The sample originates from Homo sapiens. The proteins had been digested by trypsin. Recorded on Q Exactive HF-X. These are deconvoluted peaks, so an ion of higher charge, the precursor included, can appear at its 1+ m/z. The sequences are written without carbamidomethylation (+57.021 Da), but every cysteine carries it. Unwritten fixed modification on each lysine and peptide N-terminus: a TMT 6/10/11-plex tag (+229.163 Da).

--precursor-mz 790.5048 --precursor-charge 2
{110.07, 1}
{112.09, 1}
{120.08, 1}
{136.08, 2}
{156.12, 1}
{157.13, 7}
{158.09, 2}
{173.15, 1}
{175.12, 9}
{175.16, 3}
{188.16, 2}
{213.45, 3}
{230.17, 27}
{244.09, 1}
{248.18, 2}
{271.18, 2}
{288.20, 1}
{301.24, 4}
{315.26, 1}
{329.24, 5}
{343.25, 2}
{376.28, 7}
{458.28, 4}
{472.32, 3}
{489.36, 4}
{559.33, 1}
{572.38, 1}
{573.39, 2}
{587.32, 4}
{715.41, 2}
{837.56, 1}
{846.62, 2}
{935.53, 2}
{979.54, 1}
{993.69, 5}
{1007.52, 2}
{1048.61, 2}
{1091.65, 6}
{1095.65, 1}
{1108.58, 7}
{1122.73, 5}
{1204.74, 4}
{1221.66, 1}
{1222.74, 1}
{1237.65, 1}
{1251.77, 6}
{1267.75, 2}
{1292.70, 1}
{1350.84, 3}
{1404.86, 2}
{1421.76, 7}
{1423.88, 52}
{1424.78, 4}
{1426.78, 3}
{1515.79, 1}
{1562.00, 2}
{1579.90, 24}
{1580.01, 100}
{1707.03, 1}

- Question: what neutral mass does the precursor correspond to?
  1578.995 Da, the result of (m/z minus 1.00728) times 2.

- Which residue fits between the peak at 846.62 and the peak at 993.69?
  Here the gap is 147.07, a match for phenylalanine (F) with its residue mass of 147.07.

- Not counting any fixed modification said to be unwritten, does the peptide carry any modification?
  None.

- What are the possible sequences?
  1. VEEFKLK - 0.99

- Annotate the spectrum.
  m/z 1580.01: parent
m/z 230.17: tag ion
m/z 376.28: y1
m/z 1251.77: y6
m/z 1091.65: b5
m/z 993.69: y4
m/z 329.24: b1
m/z 1122.73: y5
m/z 458.28: b2
m/z 301.24: a1
m/z 489.36: y2
m/z 587.32: b3
m/z 1204.74: b6
m/z 846.62: y3
m/z 120.08: imm. F
m/z 559.33: a3

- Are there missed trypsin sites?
  Missed sites: 1, after K5.